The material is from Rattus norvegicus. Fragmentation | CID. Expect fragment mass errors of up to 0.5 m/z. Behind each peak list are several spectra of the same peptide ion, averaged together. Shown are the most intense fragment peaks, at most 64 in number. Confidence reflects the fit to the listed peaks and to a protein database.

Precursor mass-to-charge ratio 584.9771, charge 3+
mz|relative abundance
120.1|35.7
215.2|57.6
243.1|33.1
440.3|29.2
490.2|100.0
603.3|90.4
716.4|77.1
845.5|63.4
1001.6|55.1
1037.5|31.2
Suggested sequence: TVSGIFFGVELLEEGR
Probability: 90%
PTMs: none
Molecular formula: C80H125N19O25
Bonds covered: 5 of 15
Order not fixed by the main ion series: T1-F7, G8-V9, E13-R16
Ions assigned: 120.1 = imm(F), 215.2 = y2-NH3, 440.3 = b5-H2O, 490.2 = y4, 603.3 = y5, 716.4 = y6, 845.5 = y7, 1001.6 = y9, 1037.5 = b10